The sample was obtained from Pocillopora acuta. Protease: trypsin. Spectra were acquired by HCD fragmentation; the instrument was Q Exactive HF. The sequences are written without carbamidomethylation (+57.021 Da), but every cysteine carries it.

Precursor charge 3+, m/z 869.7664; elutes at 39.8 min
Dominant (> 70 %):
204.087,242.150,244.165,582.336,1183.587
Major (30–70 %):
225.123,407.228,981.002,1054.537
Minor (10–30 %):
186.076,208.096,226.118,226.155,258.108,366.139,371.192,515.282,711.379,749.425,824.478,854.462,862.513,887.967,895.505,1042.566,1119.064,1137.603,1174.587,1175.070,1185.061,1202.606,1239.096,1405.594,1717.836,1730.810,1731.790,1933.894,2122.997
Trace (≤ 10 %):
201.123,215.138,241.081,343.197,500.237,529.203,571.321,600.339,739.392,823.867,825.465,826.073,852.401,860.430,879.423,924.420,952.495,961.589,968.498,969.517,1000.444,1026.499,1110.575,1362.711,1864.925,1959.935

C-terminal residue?
Lysine, symbol K.

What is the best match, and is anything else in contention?
* LQEEFGENAIRDEDVLSAALYPK, probability 0.99

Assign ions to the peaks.
ion	m/z
LS internal	201.123
b2-NH3+	225.123
y2-H2O+	226.155
b2+	242.150
y2+	244.165
QE internal	258.108
a3+	343.197
b3+	371.192
y3+	407.228
b4+	500.237
y7+	749.425
b14++	823.867
y8+	862.513
y16++	887.967
y17++	952.495
y18++	981.002
b9-H2O+	1000.444
y19++	1054.537
y20++	1119.064
y21-H2O++	1174.587
y21-NH3++	1175.070
y21++	1183.587
y22-NH3++	1239.096

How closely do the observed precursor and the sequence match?
A theoretical m/z of 869.7694 puts the error at -3.5 ppm.

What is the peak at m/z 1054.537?
The ion at m/z 1054.537 is y19++, corresponding to the last 19 residues (FGENAIRDEDVLSAALYPK), charge 2+.